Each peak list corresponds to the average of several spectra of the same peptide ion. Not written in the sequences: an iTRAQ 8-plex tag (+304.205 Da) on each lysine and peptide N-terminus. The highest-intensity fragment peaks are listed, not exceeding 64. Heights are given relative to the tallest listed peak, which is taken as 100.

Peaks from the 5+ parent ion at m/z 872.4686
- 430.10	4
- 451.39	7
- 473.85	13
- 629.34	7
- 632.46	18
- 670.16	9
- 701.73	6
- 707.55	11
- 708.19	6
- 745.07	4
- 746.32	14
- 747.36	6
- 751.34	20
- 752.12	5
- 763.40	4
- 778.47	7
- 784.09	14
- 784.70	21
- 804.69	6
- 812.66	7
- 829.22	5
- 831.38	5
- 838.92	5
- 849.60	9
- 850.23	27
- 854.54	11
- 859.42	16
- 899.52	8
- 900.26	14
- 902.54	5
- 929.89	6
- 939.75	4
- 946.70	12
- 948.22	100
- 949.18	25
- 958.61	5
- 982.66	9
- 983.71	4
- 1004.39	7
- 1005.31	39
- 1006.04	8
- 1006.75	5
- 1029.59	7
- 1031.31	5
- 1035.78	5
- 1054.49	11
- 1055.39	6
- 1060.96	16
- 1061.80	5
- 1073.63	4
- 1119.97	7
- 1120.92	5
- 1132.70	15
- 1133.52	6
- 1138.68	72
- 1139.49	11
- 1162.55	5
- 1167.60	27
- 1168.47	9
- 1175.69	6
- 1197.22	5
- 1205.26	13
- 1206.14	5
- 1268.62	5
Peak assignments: 473.85 = b7++; 746.32 = b5+; 747.36 = b5+ M+1; 784.70 = y18+++; 859.42 = b6+; 946.70 = b7+; 948.22 = y14++; 1005.31 = y15++; 1054.49 = y16++; 1060.96 = b18++; 1119.97 = y17++; 1138.68 = y28+++; 1167.60 = y18-H2O++ or y29+++; 1175.69 = b20++; 1205.26 = y19++; 1268.62 = y11+
Rank 1: VASIALSPNVSAQIFM(+15.99)GLMVNPPKPGDISYDQFAR (0.85)
Calculated mass: 4357.3064 Da
Explained intensity: 49%
Taxon: Arabidopsis thaliana

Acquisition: Sample source (organism): Arabidopsis thaliana. Note that fragmentation was by CID. Low-resolution MS/MS; allow 0.5 m/z on fragment masses.